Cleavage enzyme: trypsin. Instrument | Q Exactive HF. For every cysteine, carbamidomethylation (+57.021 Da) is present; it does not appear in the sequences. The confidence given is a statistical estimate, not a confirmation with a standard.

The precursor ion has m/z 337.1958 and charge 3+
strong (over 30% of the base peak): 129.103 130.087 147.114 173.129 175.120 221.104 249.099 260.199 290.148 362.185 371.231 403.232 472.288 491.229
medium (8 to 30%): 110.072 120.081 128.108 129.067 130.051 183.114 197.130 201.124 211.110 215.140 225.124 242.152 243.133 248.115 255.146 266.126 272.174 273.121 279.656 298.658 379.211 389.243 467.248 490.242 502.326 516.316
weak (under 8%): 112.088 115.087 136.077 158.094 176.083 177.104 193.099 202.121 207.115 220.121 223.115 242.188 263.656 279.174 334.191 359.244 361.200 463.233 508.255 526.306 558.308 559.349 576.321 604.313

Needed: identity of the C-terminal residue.
It is lysine (K).

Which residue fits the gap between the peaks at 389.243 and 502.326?
The difference is 113.083, which corresponds to leucine or isoleucine (L/I), residue mass 113.084.

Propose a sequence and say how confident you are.
QHLEIELK [0.99]

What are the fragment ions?
b2-NH3 (249.099) | y1 (147.114) | y1-H2O (129.103) | y3-H2O (371.231) | y1-NH3 (130.087) | b4-NH3 (491.229) | b3-NH3 (362.185) | y2 (260.199) | imm H (110.072) | b4-H2O (490.242) | y3 (389.243) | b2-H2O (248.115) | b3 (379.211) | b2 (266.126) | y4 (502.326) | b4 (508.255) | b5-NH3 (604.313) | y2-H2O (242.188) | b3-H2O (361.200)

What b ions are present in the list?
b2, b3 and b4.

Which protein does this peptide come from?
Desmoplakin (DSP, P15924), residues 1289 to 1296.

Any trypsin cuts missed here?
No, none.